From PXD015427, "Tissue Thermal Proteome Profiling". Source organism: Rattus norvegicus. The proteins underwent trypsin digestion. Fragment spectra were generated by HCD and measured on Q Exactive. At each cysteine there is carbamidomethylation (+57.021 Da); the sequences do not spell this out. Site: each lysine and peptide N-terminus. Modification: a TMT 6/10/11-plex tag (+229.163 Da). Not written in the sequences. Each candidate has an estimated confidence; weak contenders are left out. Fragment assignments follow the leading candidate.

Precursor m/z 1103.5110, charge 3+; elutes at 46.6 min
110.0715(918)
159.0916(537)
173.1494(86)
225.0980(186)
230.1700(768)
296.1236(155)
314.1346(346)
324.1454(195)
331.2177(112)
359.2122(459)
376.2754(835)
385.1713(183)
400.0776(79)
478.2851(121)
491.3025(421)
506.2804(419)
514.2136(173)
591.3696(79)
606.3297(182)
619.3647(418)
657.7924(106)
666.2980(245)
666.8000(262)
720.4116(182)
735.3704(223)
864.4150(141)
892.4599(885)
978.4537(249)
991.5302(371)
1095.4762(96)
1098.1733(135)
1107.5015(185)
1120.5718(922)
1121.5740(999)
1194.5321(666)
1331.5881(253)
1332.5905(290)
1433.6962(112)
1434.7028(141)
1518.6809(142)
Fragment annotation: 376.2754 y1, 491.3025 y2, 606.3297 y3, 735.3704 y4, 864.4150 y5, 978.4537 y6, 1107.5015 y7, 1194.5321 y8, 1331.5881 y9, 666.2980 y9²⁺, 359.2122 b1, 506.2804 b2, 619.3647 b3, 720.4116 b4, 892.4599 b6, 991.5302 b7, 1120.5718 b8, 1433.6962 b11, 331.2177 a1, 478.2851 a2, 591.3696 a3, 225.0980 int. HS, 296.1236 int. PTD-H2O, 314.1346 int. PTD, 324.1454 int. WH, 385.1713 int. PTDA, 514.2136 int. PTDAE, 110.0715 immonium H, 159.0916 immonium W, 230.1700 tag ion, 666.8000 y9²⁺ isotope, 1121.5740 b8 isotope, 1332.5905 y9 isotope, 1434.7028 b11 isotope
Proposed peptides:
* EFITGDVEPTDAESAWHSENEEDDK (99%)
Mods: only the fixed ones
Molecular formula: C136[13C]8H212N32[15N]2O55
Explained intensity: 95%
Bonds covered: 17 of 24
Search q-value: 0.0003
Neutral mass: 3307.511 Da
Residues whose order the peaks leave open: G5-D6, P9-D11, A12-W16